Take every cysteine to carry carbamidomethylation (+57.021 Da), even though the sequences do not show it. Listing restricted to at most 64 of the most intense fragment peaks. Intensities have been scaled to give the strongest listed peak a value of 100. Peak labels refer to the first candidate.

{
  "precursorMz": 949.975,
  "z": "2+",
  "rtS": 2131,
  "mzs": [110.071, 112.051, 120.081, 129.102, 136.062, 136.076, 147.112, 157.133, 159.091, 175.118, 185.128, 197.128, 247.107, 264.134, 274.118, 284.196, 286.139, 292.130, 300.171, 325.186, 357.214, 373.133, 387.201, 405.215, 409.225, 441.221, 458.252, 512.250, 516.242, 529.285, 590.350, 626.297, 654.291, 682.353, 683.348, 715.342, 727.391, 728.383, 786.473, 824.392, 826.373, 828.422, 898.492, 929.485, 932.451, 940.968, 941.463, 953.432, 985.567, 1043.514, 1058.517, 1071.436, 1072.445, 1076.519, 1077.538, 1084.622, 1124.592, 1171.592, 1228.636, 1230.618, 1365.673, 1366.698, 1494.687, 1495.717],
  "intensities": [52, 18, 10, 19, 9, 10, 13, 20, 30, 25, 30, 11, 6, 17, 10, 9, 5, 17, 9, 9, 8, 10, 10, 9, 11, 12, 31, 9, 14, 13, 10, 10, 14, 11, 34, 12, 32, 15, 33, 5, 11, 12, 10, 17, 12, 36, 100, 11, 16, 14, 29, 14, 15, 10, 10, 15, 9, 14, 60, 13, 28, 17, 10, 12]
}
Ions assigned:
175.118 y1 +R
458.252 y3 +PW
529.285 y4 +A
727.391 y6 +PT
828.422 y7 +T
929.485 y8 +T
1058.517 y9 +E
1171.592 y10 +L
1228.636 y11 +G
1365.673 y12 +H
683.348 y12 2+
292.130 b2 +QY
405.215 b3 +L
441.221 y3-NH3
274.118 b2-H2O
387.201 b3-H2O
516.242 b4-H2O
654.291 b5-NH3
824.392 b7-NH3
953.432 b8-NH3
626.297 b11-H2O 2+
264.134 a2
940.968 precursor-H2O 2+
941.463 precursor-NH3 2+
110.071 Imm-H
136.076 Imm-Y
159.091 Imm-W
Match: QYLEHGLETTPTAPWR, probability 99%
Molecular formula: C86H127N23O26; Monoisotopic mass: 1897.9323 Da; Cleavages seen: 12 of 15; Source protein: Serine/threonine-protein kinase SMG1 (SMG1, Q96Q15); Protein positions: 1805-1820; Organism: Homo sapiens; Order not fixed by the main ion series: Q1-Y2, P11-T12, P14-W15

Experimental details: Biological source: Homo sapiens. Sample details: run type: fraction series; strain: MHCC97H; material: cells; health: hepatocellular carcinoma; method: Q Exactive, data-dependent LC-MS/MS. Spectra were acquired by HCD fragmentation.